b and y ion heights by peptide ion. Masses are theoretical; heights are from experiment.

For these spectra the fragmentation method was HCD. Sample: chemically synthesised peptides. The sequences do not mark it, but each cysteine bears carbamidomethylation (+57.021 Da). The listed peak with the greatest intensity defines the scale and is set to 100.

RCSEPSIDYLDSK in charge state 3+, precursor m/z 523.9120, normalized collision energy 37
> 533.214,100.0% <b4+>
> 234.145,56.2% <y2+>
> 717.298,47.9% <b6+>
> 740.346,41.8% <y6+>
> 349.172,33.6% <y3+>
> 625.319,23.9% <y5+>
> 462.256,20.6% <y4+>
> 147.113,16.3% <y1+>
> 404.171,15.6% <b3+>
> 945.409,10.1% <b8+>
> 853.430,9.1% <y7+>
> 317.139,7.8% <b2+>
> 940.462,6.7% <y8+>
> 630.266,3.2% <b5+>
> 359.153,3.1% <b6++>
> 830.383,2.9% <b7+>
> 267.110,2.7% <b4++>
> 1037.515,2.6% <y9+>
> 519.261,1.6% <y9++>

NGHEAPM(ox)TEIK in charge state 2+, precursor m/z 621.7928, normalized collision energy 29
> 536.261,100.0% <y9++>
> 934.455,42.7% <y8+>
> 805.412,41.9% <y7+>
> 734.375,36.9% <y6+>
> 309.131,35.3% <b3+>
> 509.210,32.5% <b5+>
> 438.173,29.0% <b4+>
> 260.197,24.8% <y2+>
> 564.771,17.8% <y10++>
> 147.113,17.0% <y1+>
> 983.389,15.5% <b9+>
> 492.198,10.3% <b9++>
> 1096.473,7.1% <b10+>
> 490.287,5.7% <y4+>
> 753.298,3.9% <b7+>
> 389.239,3.3% <y3+>
> 427.677,3.2% <b8++>
> 854.346,2.5% <b8+>
> 377.153,2.4% <b7++>
> 172.072,1.9% <b2+>
> 548.740,1.6% <b10++>
> 637.323,1.3% <y5+>
> 1071.514,1.3% <y9+>

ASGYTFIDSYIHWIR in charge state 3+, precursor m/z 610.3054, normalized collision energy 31
> 1089.548,100.0% <y8+>
> 611.341,81.1% <y4+>
> 725.878,52.2% <y11++>
> 601.819,52.2% <y9++>
> 474.282,51.4% <y3+>
> 675.354,51.2% <y10++>
> 974.521,45.3% <y7+>
> 1202.632,44.1% <y9+>
> 724.425,39.6% <y5+>
> 159.076,39.0% <b2+>
> 545.277,35.0% <y8++>
> 487.764,27.6% <y7++>
> 175.119,24.5% <y1+>
> 887.489,23.8% <y6+>
> 288.203,18.1% <y2+>
> 1349.700,13.8% <y10+>
> 306.174,12.9% <y4++>
> 835.920,12.6% <y13++>
> 216.098,6.9% <b3+>
> 362.716,5.2% <y5++>
> 807.409,5.2% <y12++>
> 879.436,4.5% <y14++>
> 1450.748,4.2% <y11+>
> 379.161,4.1% <b4+>
> 480.209,3.9% <b5+>
> 444.248,3.2% <y6++>
> 627.277,1.8% <b6+>
> 827.899,1.2% <b14++>